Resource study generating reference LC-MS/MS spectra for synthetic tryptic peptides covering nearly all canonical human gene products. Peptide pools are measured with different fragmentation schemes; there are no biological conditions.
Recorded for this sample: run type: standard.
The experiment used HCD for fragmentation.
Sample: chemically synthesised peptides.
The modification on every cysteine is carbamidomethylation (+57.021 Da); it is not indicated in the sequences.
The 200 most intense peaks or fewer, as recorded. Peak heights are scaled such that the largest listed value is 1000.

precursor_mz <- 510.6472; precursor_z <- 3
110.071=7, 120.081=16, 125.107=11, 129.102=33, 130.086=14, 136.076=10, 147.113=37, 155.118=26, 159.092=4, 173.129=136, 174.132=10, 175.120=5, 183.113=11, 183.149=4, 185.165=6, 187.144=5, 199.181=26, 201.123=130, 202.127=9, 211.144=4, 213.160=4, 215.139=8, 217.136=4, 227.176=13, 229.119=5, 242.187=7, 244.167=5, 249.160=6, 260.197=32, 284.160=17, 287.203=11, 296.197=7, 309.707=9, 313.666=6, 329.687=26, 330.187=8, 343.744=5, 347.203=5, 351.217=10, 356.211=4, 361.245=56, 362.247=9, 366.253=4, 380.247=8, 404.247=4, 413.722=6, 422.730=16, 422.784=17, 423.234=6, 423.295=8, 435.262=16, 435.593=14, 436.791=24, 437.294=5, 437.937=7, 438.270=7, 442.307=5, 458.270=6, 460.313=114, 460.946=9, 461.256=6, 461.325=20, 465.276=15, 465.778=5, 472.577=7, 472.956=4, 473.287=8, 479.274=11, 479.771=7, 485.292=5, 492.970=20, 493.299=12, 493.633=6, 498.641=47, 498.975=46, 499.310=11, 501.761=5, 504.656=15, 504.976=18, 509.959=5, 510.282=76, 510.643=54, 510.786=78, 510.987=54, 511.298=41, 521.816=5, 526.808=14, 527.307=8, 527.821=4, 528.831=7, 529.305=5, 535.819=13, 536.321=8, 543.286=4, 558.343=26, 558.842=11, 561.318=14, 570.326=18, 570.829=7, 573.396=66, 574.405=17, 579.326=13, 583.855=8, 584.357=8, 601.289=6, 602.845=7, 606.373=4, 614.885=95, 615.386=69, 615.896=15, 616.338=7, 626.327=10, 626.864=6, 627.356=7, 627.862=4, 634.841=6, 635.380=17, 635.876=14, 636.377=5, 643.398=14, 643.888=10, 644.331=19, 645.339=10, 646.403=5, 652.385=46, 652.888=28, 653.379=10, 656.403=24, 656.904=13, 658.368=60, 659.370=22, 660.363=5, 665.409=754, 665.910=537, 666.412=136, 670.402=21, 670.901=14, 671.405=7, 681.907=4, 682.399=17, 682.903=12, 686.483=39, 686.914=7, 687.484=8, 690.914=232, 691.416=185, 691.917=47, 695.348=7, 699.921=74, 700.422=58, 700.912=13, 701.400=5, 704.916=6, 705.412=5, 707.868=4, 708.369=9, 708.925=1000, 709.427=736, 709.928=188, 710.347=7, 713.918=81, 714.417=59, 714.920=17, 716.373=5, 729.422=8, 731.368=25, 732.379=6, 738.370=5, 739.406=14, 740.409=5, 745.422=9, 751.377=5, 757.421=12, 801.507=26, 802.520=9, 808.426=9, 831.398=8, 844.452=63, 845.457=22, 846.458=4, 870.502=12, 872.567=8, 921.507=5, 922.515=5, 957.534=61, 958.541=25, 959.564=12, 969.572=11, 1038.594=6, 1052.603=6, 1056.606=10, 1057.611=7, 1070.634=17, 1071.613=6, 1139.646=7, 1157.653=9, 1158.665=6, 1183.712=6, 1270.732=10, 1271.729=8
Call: LSTIRSADLIVTLK 99%
Mods: none | Theoretical neutral mass: 1528.9188 Da | Matched intensity: 69% | Backbone bonds with an ion: 11 of 13 | Observed mass: 1528.920 Da
Ions assigned:
147.113,y1
260.197,y2
361.245,y3
460.313,y4
573.396,y5
287.203,y5++
686.483,y6
343.744,y6++
801.507,y7
558.343,y10++
614.885,y11++
665.409,y12++
708.925,y13++
472.956,y13+++
201.123,b2
729.422,b7
844.452,b8
422.730,b8++
957.534,b9
479.274,b9++
535.819,b10++
1270.732,b12
129.102,y1-H2O
130.086,y1-NH3
242.187,y2-H2O
442.307,y4-H2O
606.373,y11-NH3++
656.403,y12-H2O++
699.921,y13-H2O++
183.113,b2-H2O
284.160,b3-H2O
356.211,b7-H2O++
413.722,b8-H2O++
1052.603,b10-H2O
526.808,b10-H2O++
626.864,b12-H2O++
627.356,b12-NH3++
173.129,a2
504.976,precursor-NH3+++
510.643,precursor+++
185.165,int. IV-CO
187.144,int. TI-CO
199.181,int. LI-CO
213.160,int. IV
215.139,int. TI
227.176,int. LI
229.119,int. DL
458.270,int. STIR
174.132,a2 13C
202.127,b2 13C
362.247,y3 13C
423.234,b8++ 13C
527.307,b10-H2O++ 13C
536.321,b10++ 13C
558.842,y10++ 13C
574.405,y5 13C
615.386,y11++ 13C
627.862,b12-NH3++ 13C
656.904,y12-H2O++ 13C
665.910,y12++ 13C
666.412,y12++ 13C2
687.484,y6 13C
700.422,y13-H2O++ 13C
709.427,y13++ 13C
709.928,y13++ 13C2
845.457,b8 13C
846.458,b8 13C2
958.541,b9 13C
1271.729,b12 13C